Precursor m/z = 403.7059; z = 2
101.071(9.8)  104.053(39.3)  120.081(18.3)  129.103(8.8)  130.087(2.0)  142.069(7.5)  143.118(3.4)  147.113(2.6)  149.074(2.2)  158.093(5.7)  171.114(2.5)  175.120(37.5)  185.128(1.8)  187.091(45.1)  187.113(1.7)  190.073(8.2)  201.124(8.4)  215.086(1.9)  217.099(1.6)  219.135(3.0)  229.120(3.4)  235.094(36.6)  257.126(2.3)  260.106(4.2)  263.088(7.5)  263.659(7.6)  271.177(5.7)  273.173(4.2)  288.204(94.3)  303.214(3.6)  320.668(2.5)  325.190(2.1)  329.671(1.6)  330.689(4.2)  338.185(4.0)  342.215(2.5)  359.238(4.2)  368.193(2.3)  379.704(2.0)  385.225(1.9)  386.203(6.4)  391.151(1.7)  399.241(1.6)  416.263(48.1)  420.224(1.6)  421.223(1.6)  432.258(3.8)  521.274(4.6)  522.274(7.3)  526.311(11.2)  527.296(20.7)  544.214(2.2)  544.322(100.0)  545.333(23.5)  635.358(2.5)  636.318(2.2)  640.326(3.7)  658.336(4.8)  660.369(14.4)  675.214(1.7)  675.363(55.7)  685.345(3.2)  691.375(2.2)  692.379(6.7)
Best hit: MMQGALR
Match probability: 99%
Modifications: none
Formula: C32H59N11O9S2
Monoisotopic mass: 805.3939 Da
Error: +4.2 ppm
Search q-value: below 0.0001
Residues the ladder does not order: none
Fragment annotation: imm. Q at 101.07, imm. M at 104.05, y1-NH3 at 158.09, y1 at 175.12, int. AL at 185.13, a2 at 235.09, int. QGA at 257.13, int. MQ at 260.11, b2 at 263.09, y2-NH3 at 271.18, y2 at 288.20, y6-NH3²⁺ at 329.67, y6²⁺ at 338.19, y3-NH3 at 342.22, y3 at 359.24, b3 at 391.15, y4-NH3 at 399.24, y4 at 416.26, y5-NH3 at 527.30, y5 at 544.32, y6-NH3 at 658.34, y6 at 675.36

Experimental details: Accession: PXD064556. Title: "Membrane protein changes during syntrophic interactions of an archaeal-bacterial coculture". Organisms in this study: Nitratidesulfovibrio vulgaris str. Hildenborough and Methanococcus maripaludis S2. The digest was prepared with trypsin. The measurements used Orbitrap Exploris 480 as the mass spectrometer and HCD for fragmentation.